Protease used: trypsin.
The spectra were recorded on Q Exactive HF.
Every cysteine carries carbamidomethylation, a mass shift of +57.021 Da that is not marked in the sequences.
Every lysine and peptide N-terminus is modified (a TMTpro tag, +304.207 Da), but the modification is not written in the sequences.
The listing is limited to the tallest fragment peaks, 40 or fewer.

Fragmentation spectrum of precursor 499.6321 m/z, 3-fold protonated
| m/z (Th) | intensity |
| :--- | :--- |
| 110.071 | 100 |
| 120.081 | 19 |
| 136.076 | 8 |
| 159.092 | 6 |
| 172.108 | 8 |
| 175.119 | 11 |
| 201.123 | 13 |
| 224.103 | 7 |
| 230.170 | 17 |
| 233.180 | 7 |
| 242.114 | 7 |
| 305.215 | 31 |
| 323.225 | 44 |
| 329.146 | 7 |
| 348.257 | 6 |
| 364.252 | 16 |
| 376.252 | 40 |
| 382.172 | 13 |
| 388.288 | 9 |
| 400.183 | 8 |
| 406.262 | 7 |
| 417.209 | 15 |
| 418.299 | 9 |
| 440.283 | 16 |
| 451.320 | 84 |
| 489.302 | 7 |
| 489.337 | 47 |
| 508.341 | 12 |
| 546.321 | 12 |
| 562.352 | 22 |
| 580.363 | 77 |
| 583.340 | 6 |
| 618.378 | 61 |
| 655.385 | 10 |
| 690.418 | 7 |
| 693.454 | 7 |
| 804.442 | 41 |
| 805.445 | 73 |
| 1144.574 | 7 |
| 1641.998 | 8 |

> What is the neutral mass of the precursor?
With 1.00728 as the proton mass, (m/z − 1.00728) × 3 = 1495.874 Da.

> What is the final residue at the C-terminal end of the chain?
Residue: lysine (K).

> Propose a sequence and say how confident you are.
1) AIEADIEK, 0.99

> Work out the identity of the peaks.
451.320 → y1 +K
580.363 → y2 +E
376.252 → b1 +A
489.337 → b2 +I
618.378 → b3 +E
804.442 → b5 +AD
562.352 → y2-18
348.257 → a1
305.215 → whole tag

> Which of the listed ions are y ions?
y1 and y2.

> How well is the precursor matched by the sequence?
With a calculated m/z of 499.6320, the error comes to +0.1 ppm.